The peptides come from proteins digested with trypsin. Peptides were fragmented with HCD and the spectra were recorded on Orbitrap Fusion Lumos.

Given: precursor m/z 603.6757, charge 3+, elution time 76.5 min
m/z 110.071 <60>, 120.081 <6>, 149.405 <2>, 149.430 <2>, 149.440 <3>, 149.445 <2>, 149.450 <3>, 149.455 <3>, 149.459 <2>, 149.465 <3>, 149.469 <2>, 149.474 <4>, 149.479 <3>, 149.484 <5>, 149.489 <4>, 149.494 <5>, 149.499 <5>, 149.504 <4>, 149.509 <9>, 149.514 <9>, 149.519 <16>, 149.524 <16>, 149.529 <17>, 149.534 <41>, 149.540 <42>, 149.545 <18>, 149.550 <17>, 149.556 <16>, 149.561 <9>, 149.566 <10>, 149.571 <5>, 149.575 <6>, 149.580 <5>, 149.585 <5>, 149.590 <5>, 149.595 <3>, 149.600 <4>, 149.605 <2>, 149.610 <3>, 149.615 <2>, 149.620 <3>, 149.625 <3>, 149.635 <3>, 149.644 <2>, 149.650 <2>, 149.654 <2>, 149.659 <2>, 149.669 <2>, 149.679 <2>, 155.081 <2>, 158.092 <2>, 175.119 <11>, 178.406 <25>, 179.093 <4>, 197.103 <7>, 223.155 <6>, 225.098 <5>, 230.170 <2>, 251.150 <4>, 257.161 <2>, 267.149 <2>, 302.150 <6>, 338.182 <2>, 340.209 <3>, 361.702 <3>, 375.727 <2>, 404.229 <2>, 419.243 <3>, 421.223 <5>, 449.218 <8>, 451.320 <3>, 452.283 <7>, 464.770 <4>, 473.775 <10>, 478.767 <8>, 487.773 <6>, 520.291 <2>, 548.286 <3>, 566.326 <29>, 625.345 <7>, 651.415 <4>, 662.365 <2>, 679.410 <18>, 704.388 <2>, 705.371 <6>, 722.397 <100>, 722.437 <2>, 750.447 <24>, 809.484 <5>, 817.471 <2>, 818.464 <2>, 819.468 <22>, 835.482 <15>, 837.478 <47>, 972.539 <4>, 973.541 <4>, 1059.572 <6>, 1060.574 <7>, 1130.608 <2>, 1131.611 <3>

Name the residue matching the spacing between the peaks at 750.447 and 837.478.
The observed gap, 87.031, agrees with the residue mass of serine (S), 87.032.

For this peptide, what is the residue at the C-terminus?
The residue is arginine (R).

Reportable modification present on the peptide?
Yes. Reportable: a TMTpro tag on the N-terminus.

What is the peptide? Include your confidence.
(tmtpro)-FNLASHLPGFFVR, probability 99%

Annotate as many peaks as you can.
110.07 Imm-H, 120.08 Imm-F, 155.08 int(PG), 158.09 y1-NH3, 175.12 y1, 197.10 int(SH-CO), 223.16 int(HL-CO), 225.10 int(SH), 251.15 int(HL), 257.16 y2-NH3, 302.15 int(PGF), 338.18 int(SHL), 361.70 y6^2+, 404.23 y3-NH3, 449.22 int(PGFF), 452.28 b1, 478.77 b6-H2O^2+, 487.77 b6^2+, 548.29 int(PGFFV), 566.33 b2, 625.35 y5, 651.42 a3, 679.41 b3, 705.37 y6-NH3, 722.40 y6, 750.45 b4, 809.48 a5, 819.47 b5-H2O, 835.48 y7, 837.48 b5, 972.54 y8, 973.54 y8 isotope, 1059.57 y9, 1060.57 y9 isotope, 1130.61 y10, 1131.61 y10 isotope

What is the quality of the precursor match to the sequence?
Error in ppm: -0.3 (calculated m/z 603.6759).

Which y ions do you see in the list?
y1, y5, y6, y7, y8, y9 and y10.

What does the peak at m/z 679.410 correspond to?
The peak at m/z 679.410 is the ion b3, which here means the first 3 residues (FNL), charge 1+.